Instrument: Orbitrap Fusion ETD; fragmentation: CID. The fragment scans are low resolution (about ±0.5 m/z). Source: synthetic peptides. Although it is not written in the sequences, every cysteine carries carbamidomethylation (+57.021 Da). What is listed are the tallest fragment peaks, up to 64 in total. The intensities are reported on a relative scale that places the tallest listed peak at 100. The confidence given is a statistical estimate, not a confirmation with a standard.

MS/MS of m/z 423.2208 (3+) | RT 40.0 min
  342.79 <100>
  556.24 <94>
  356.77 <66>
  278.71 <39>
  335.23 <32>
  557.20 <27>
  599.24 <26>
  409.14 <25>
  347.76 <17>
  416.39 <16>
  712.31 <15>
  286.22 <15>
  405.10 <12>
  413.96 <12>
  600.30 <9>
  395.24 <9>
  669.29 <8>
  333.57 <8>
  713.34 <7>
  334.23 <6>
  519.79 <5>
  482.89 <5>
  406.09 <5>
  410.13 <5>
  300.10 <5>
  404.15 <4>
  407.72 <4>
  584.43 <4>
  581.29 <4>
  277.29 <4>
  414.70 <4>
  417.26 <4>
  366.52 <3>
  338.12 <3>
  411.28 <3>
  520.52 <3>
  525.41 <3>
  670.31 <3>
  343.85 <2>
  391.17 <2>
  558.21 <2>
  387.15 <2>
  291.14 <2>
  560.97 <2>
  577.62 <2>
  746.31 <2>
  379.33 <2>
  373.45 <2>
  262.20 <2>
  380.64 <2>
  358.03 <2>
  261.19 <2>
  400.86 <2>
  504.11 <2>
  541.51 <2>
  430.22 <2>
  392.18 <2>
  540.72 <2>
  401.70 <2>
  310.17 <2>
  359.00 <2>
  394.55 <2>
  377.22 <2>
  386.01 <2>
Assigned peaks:
y(4) 556.24
b(7)++ 356.77
y(4)++ 278.71
y(5)++ 335.23
y(4) isotope 557.20
b(6) 599.24
y(3) 409.14
b(7)-H2O++ 347.76
b(7) 712.31
b(6) isotope 600.30
y(5) 669.29
b(7) isotope 713.34
y(3) isotope 410.13
b(6)++ 300.10
y(5) isotope 670.31
y(3)-H2O 391.17
Putative peptide: GFHGSIIFFDK
Posterior probability: 99%
Modified residues: none
Elemental formula: C62H86N14O15
Monoisotopic mass: 1266.6397 Da
Error: +0.7 ppm
Share of listed intensity explained: 57%
Bonds covered: 3 of 10
Precursor neutral mass: 1266.641 Da
Peptide ends: one end was not made by the enzyme